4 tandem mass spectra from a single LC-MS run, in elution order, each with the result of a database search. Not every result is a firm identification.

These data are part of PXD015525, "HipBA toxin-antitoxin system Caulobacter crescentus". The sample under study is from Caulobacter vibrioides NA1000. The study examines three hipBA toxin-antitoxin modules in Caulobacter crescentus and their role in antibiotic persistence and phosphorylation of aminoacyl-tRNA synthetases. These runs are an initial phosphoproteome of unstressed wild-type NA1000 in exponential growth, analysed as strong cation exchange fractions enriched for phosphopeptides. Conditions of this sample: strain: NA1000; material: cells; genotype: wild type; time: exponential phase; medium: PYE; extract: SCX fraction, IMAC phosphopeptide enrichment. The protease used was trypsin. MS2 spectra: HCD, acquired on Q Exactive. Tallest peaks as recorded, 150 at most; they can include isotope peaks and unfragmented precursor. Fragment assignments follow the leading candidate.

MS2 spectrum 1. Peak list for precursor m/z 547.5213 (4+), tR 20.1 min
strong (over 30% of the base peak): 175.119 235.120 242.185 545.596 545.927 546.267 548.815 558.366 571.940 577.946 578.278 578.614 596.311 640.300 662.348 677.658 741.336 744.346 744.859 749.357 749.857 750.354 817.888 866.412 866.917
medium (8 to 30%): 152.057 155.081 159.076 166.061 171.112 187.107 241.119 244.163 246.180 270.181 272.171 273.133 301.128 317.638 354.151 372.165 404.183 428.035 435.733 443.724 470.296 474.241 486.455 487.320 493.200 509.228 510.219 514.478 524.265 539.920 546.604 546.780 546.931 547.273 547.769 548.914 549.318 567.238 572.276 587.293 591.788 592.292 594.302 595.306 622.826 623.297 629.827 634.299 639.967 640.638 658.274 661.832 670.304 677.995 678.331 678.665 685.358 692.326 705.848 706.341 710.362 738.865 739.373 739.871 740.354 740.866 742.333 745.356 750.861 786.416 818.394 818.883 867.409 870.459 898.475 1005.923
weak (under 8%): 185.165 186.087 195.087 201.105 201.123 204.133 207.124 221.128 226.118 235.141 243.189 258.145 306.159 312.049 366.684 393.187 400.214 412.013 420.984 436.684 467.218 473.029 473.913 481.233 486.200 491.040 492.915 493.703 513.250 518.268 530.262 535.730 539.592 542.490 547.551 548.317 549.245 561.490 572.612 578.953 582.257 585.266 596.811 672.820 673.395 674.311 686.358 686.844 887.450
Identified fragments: y13^2 749.357, y13^2 isotope 749.857, a2 242.185, y15^3 isotope 578.278, y15^3 577.946, y14^2 817.888, y15^3 2nd isotope 578.614, y11-H2O^2 640.300, y18^3 677.658, y13^2 2nd isotope 750.354, y1 175.119, y15^2 isotope 866.917, y14^3 545.596, y6 741.336, y14^3 2nd isotope 546.267, y14^3 isotope 545.927, y15^2 866.412, y14^2 isotope 818.394, y18^3 isotope 677.995, y17^3 639.967, y18^3 2nd isotope 678.331, y13-H2O^2 740.354, y13^2 3rd isotope 750.861, y6 isotope 742.333, y10^2 591.788, y18^3 3rd isotope 678.665, y14^3 3rd isotope 546.604, y5 670.304, y12^2 705.848, y10^2 isotope 592.292, b2 270.181, a2 isotope 243.189, y15^3 3rd isotope 578.953, y2 306.159
Suggested sequence: K[+27.9949]LGEPHSIDRLGDASYNMR
Probability: 45%
Other contenders: [+27.9949]-KLGEPHSIDRLGDASYNMR (10%); none of these (45%)
The peaks do not settle the modification site.

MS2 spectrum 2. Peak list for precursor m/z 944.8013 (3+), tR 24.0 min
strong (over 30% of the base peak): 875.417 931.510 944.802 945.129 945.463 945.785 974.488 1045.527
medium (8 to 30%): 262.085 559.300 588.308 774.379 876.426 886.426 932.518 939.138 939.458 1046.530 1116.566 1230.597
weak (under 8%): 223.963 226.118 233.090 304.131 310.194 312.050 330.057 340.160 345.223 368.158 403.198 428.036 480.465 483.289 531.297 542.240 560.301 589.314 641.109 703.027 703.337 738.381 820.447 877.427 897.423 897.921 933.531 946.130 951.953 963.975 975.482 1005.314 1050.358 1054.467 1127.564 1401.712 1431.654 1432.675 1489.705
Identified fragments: prec^3 2nd isotope 945.463, prec^3 isotope 945.129, prec^3 944.802, y9 875.417, y11 1045.527, b8 931.510, y10 974.488, y6 588.308, y9 isotope 876.426, y11 isotope 1046.530, y8 774.379, y13 1230.597, b5 559.300, prec-NH3^3 939.138, b8 isotope 932.518, y12 1116.566, y7 703.337, y9 2nd isotope 877.427, y15 1431.654, b3 304.131, y3 345.223, b5 isotope 560.301, b12 1401.712, b4 403.198, y6 isotope 589.314, y5 531.297, int(PQ) 226.118, int(PQN) 340.160, b2 233.090
Suggested sequence: [+27.9949]-GFAVRPFKPQNMSNNAAVTADGGEIGR
Probability: 90%
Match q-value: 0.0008
Residues the ladder does not order: G1-F2, P6-K8, P9-M12, S13-N14, G23-E24, I25-R27

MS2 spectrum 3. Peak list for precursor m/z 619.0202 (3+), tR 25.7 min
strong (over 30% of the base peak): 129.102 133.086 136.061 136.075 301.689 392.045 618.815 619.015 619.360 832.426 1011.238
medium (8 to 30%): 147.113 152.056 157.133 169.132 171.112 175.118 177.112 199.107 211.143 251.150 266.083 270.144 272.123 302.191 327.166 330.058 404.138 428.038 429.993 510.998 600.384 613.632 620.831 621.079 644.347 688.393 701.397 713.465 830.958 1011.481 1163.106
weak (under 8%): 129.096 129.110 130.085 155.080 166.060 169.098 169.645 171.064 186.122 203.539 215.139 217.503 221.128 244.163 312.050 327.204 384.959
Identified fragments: y1-H2O 129.102, immonium Y 136.075, prec^3 619.015, y1 147.113, y6 713.465, b3 270.144, y12^2 644.347, b2 199.107, a2 171.112, y5 600.384, b4 327.166, y2 244.163, y1-NH3 130.085
Suggested sequence: [+27.9949]-GLAGKLPAGDYALSRLPK
Probability: 40%
Other contenders: none of these (60%)

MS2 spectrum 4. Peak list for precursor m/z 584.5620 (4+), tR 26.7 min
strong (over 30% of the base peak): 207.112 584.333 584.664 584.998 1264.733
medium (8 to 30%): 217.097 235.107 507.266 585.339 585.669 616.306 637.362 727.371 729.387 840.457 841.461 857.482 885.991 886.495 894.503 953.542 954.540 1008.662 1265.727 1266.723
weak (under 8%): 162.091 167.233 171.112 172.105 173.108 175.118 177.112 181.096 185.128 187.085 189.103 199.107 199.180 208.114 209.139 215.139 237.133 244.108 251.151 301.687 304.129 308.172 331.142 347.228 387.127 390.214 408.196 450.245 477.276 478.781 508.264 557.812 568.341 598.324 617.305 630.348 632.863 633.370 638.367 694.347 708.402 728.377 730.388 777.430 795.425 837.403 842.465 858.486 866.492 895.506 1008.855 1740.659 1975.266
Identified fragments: a2 207.112, y11 1264.733, y6 727.371, y7 840.457, y11 isotope 1265.727, y8 953.542, y17^2 isotope 886.495, b2 235.107, b2-H2O 217.097, y7 isotope 841.461, y17^2 885.991, y16^2 857.482, y11 2nd isotope 1266.723, y8 isotope 954.540, y5 598.324, y6 isotope 728.377, y14-H2O^2 777.430, y7 2nd isotope 842.465, y8^2 477.276, y11^2 632.863, y11^2 isotope 633.370, int(GW) 244.108, int(HV) 237.133, int(HV-CO) 209.139, int(PT) 199.107, y3 347.228, int(AHV) 308.172, int(PT-H2O) 181.096, a2 isotope 208.114, int(PT-CO) 171.112, int(TI) 215.139, b3-H2O 304.129
Suggested sequence: FSSGWGAAAHVPTILIENHSLK
Probability: 90%
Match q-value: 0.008
Residues the ladder does not order: F1-S2, S3-W5, A7-V11, P12-I14, N18-H19, S20-K22